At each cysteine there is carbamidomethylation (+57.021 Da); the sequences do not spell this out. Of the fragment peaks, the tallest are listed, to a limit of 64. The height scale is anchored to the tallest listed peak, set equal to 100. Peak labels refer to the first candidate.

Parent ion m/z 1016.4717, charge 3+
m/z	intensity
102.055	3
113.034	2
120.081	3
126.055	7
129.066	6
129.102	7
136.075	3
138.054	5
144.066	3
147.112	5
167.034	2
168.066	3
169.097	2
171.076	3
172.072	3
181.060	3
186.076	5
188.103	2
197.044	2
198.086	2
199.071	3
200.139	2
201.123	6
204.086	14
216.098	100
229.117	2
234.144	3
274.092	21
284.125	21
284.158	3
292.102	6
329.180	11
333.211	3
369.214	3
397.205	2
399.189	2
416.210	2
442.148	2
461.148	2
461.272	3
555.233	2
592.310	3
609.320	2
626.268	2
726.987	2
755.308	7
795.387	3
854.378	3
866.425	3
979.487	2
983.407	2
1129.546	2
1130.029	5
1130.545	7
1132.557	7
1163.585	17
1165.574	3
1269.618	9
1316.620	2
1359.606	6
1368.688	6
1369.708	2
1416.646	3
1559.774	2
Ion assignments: y1 +K 147.112, y3 +SV 333.211, y4 +Q 461.272, y5 +M 592.310, y10 1132.557, y11 +H 1269.618, y12 +V 1368.688, y20(2+) 1129.546, y24(2+) 1359.606, b2 +TN 216.098, b3 +I 329.180, b4 +S 416.210, y1-18 129.102, b2-18 198.086, b2-17 199.071, b4-17 399.189, a2 188.103, int. IS 201.123, int. SDEE 461.148, Imm-E 102.055
Peptide call: TNISDEESEQATEMLVHNAQNLMQSVK as its M+1 isotope
Confidence: low
Could also be: TNISDEESEQ[+0.9840]ATEMLVHNAQNLMQSVK - very low
Deamidation and a 13C precursor both add about 1 Da.
Protein: Vinculin (VCL, P18206); Protein positions: 1077-1103; Taxon: Homo sapiens

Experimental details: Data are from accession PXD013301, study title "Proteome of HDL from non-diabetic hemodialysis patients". The sample is from Homo sapiens. Sample details: material: HDL from plasma; clinical group: hemodialysis, non-diabetic. Digestion protease: trypsin. Instrument = Q Exactive.